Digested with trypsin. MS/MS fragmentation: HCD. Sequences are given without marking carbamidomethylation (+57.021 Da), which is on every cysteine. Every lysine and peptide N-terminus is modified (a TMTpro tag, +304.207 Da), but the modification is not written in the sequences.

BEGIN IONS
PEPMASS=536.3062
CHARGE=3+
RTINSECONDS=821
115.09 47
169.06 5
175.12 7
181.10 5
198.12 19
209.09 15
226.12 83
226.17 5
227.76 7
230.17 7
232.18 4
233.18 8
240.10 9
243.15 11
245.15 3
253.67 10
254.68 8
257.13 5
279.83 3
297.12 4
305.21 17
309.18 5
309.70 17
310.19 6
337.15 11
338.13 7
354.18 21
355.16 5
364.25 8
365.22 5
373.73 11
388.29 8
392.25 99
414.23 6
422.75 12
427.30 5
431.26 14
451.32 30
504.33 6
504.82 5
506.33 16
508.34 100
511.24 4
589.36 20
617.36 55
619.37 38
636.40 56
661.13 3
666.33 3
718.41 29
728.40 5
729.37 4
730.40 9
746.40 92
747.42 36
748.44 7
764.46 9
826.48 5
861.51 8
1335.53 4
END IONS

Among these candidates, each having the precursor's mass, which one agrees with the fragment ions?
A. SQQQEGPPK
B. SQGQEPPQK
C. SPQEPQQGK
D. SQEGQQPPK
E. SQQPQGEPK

Candidate C.

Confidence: almost certain
Peaks accounted for: 451.32 is y1 | 226.17 is y1++ | 508.34 is y2 | 254.68 is y2++ | 636.40 is y3 | 764.46 is y4 | 861.51 is y5 | 431.26 is y5++ | 392.25 is b1 | 617.36 is b3 | 746.40 is b4 | 619.37 is y3-NH3 | 310.19 is y3-NH3++ | 422.75 is y5-NH3++ | 729.37 is b4-NH3 | 364.25 is a1 | 589.36 is a3 | 718.41 is a4 | 198.12 is internal PQ-CO | 226.12 is internal PQ | 257.13 is internal QQ | 354.18 is internal PQQ | 305.21 is tag ion